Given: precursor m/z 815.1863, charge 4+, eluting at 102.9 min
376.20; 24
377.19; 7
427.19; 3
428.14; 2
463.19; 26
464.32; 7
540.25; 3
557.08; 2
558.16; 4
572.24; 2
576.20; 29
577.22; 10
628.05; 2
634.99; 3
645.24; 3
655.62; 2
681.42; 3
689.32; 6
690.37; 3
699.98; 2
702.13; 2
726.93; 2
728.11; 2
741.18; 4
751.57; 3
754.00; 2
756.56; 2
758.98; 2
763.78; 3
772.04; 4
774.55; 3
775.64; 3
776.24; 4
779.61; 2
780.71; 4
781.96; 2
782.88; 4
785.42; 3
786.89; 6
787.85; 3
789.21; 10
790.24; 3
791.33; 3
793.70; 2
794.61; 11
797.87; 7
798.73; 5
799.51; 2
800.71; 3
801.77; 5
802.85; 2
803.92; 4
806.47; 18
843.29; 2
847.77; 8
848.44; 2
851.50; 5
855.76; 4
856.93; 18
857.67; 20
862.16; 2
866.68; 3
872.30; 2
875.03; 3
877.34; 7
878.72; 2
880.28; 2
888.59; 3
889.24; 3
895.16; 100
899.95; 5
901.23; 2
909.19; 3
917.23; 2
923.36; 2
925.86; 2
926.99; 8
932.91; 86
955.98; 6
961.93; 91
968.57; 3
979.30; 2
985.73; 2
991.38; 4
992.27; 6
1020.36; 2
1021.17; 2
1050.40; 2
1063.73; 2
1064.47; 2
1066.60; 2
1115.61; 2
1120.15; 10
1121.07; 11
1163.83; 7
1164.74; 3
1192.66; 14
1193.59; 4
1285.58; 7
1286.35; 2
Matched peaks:
376.20 → y1
463.19 → y2
576.20 → y3
689.32 → y4
847.77 → y13²⁺
1120.15 → b19²⁺
377.19 → y1 isotope
464.32 → y2 isotope
577.22 → y3 isotope
690.37 → y4 isotope
Candidate sequences:
- [+229.1629]-APVPTGEVYFADSFDRGSLSGWILSK[+229.1629] [strong]
Modified residues: a TMT 6/10/11-plex tag on the N-terminus and a TMT 6/10/11-plex tag on K26
Calculated mass: 3256.7174 Da
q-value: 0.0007
Source protein: Calnexin (Canx, P35564)
Location: 63-88
Protein's organism: Mus musculus
Neutral mass: 3256.716 Da
Stretches of unproven order: A1-S13, F14-L19, S20-W22

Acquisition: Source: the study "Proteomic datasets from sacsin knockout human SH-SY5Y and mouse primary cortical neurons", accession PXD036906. Sample source (organism): Mus musculus. The proteins had been digested by trypsin. MS2 fragmentation method: CID. Fragment tolerance: 0.5 m/z.